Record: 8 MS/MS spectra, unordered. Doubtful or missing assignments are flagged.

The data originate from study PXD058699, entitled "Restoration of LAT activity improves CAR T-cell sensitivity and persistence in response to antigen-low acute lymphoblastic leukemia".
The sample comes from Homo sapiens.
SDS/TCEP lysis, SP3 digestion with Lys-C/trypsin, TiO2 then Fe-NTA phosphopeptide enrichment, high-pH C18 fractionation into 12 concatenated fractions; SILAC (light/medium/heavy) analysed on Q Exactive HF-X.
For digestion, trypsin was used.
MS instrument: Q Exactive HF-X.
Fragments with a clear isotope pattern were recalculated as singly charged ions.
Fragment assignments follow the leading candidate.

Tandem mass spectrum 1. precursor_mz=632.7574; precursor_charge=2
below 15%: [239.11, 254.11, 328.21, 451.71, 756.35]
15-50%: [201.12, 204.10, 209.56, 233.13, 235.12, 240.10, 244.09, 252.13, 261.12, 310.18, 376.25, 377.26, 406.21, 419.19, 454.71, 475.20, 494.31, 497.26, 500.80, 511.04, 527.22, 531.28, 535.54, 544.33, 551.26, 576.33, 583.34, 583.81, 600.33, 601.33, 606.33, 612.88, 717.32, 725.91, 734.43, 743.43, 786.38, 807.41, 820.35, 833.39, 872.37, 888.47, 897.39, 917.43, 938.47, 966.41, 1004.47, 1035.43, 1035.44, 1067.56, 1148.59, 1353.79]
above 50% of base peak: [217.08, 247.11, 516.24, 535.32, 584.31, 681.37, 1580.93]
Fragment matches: {"201.12": "b2", "204.10": "y2", "244.09": "y3-NH3", "261.12": "y3", "419.19": "y5", "516.24": "y6", "527.22": "y11-H3PO4++", "833.39": "y9-CH4SO", "897.39": "y9", "966.41": "y10-H3PO4"}
Assignment: ISS[+79.9663]PM[+15.9949]HPSAGGQ, 95%
Intensity explained: 17%
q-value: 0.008

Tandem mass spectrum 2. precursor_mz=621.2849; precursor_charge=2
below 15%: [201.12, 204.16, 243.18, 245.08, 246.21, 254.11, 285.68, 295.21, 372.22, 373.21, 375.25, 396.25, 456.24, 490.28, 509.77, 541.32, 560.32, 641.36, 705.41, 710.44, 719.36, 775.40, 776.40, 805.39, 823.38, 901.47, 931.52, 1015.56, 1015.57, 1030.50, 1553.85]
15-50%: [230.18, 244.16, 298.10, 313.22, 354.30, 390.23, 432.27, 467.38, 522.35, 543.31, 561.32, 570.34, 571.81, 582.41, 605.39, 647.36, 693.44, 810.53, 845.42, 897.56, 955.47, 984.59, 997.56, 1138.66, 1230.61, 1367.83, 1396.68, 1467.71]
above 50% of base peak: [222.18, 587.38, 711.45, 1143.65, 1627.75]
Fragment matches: {"375.25": "y3", "432.27": "y4", "560.32": "y5", "647.36": "y6", "776.40": "y7", "845.42": "y8-H3PO4", "1030.50": "y10-H3PO4"}
Assignment: LGQS[+79.9663]ESQGPPR[+6.0201], 90%
Intensity explained: 9%
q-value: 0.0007

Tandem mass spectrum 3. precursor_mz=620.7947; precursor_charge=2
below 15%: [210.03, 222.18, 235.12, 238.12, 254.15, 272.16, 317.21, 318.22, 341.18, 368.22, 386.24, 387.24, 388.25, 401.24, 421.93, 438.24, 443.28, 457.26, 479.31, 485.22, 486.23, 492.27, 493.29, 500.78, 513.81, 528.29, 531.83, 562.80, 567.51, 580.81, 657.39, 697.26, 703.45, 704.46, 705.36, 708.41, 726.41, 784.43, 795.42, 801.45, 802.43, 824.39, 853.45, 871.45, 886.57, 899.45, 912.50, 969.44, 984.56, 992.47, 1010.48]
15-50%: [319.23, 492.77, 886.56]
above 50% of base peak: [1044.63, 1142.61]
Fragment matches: {"222.18": "y2", "254.15": "b3-H2O", "272.16": "b3", "317.21": "internal PSK[+4.0251]", "319.23": "y3", "341.18": "b4-H3PO4", "388.25": "y4-H3PO4", "438.24": "b5-H3PO4", "485.22": "y8++", "486.23": "y4", "492.77": "y9-H3PO4++", "528.29": "y10-H3PO4++", "657.39": "b7-H3PO4", "704.46": "y7-H3PO4", "705.36": "y6", "784.43": "y7-H2O", "802.43": "y7", "824.39": "b8-H3PO4", "871.45": "y8-H3PO4", "969.44": "y8", "992.47": "b10-H3PO4"}
Assignment: SALS[+79.9663]PSK[+4.0251]S[+79.9663]PAK[+4.0251], 99%
Intensity explained: 30%
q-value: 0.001

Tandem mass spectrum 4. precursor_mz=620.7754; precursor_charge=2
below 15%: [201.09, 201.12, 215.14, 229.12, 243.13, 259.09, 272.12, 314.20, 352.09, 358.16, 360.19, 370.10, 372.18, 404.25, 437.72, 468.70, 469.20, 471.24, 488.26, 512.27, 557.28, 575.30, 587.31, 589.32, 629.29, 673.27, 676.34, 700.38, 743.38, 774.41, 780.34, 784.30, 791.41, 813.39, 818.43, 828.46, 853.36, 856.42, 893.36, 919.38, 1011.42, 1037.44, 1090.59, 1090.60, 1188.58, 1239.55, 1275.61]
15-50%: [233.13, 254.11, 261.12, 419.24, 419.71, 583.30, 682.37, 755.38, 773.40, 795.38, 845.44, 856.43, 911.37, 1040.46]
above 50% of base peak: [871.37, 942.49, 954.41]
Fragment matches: {"201.09": "b2", "314.20": "y2", "360.19": "internal PYV", "512.27": "y4-H3PO4", "583.30": "y5-H3PO4", "682.37": "y6-H3PO4", "780.34": "y6", "845.44": "y7-H3PO4", "942.49": "y8-H3PO4", "1040.46": "y8"}
Assignment: AEPYVAS[+79.9663]EYK[+4.0251], 99%
Intensity explained: 23%
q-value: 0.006

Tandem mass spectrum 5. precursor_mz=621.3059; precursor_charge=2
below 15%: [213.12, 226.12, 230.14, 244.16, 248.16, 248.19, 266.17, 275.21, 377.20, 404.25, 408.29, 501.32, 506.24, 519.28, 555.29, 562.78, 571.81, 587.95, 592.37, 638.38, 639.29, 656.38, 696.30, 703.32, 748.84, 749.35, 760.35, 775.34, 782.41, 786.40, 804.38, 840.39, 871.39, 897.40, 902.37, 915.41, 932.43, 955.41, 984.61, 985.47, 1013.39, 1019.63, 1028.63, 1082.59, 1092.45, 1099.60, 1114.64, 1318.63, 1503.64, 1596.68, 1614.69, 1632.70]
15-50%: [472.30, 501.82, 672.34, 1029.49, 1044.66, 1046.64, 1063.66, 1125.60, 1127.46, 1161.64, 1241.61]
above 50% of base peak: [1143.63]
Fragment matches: {"408.29": "b3-H3PO4", "472.30": "y4", "638.38": "y6-H3PO4", "639.29": "y5", "672.34": "b5-H3PO4", "1241.61": "parent"}
Assignment: R[+6.0201]R[+6.0201]T[+79.9663]PS[+79.9663]PPPR[+6.0201], 85%
Intensity explained: 15%
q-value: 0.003

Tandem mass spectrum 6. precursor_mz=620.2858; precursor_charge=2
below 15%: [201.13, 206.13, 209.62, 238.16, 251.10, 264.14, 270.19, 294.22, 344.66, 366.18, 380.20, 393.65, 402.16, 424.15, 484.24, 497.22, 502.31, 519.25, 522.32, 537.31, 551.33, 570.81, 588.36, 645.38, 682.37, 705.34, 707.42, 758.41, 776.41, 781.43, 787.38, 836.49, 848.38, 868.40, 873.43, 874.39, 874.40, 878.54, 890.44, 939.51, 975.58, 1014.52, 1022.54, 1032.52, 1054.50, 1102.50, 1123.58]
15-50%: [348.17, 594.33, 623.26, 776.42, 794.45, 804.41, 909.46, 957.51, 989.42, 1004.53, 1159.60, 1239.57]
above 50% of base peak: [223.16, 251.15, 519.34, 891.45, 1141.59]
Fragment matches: {"223.16": "a2", "251.15": "b2", "294.22": "y2", "348.17": "b3-H2O", "366.18": "b3", "497.22": "b4", "502.31": "y4-NH3", "519.34": "y4", "588.36": "y5-H3PO4", "623.26": "b6-H3PO4", "645.38": "y6-H3PO4", "776.42": "y7-H3PO4", "848.38": "b8-H3PO4", "874.39": "y7", "891.45": "y8-H3PO4", "989.42": "y8", "1004.53": "y9-H3PO4", "1102.50": "y9", "1239.57": "parent"}
Assignment: HLDMGS[+79.9663]PQLR[+6.0201], 99%
Intensity explained: 56%
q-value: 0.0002

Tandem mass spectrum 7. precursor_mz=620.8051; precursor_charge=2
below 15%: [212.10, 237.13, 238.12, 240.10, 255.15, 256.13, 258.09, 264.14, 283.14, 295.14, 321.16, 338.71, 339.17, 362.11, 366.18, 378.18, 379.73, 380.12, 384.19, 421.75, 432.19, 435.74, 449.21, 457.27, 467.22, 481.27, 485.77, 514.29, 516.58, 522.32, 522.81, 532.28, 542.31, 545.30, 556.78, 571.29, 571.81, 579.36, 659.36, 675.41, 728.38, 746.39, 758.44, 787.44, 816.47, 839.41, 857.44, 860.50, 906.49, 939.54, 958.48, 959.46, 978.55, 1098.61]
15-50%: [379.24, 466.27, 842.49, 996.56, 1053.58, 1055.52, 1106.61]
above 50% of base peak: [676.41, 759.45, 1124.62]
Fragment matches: {"212.10": "internal GGP", "238.12": "internal GPT-H2O", "255.15": "a4", "256.13": "internal GPT", "283.14": "b4", "338.71": "y6++", "362.11": "internal PTT[+79.9663]-H2O", "366.18": "b5-H2O", "379.24": "y3", "380.12": "internal PTT[+79.9663]", "384.19": "b5", "466.27": "y4", "467.22": "b6-H3PO4", "556.78": "y10++", "579.36": "y5", "676.41": "y6", "759.45": "y7-H3PO4", "839.41": "y7-H2O", "857.44": "y7", "860.50": "y8-H3PO4", "958.48": "y8", "1055.52": "y9"}
Assignment: AGGPTT[+79.9663]PLSPTR[+6.0201], 99%
Intensity explained: 49%
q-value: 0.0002

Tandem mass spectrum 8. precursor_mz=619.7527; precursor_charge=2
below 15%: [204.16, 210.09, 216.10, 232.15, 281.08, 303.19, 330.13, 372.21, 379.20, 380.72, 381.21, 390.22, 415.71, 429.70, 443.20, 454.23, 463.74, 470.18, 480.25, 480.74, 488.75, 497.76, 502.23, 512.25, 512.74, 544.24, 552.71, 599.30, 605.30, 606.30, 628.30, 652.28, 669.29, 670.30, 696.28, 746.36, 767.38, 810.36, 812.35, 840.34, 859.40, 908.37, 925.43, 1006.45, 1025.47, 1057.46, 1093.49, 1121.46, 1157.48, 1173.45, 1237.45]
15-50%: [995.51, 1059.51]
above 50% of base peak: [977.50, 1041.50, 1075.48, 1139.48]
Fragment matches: {"216.10": "b2", "454.23": "y4", "628.30": "y6", "812.35": "y8-H3PO4", "925.43": "y9-H3PO4"}
Assignment: SQLS[+79.9663]DSSSADR[+6.0201], 45% / S[+79.9663]QLSDSSSADR[+6.0201], 5%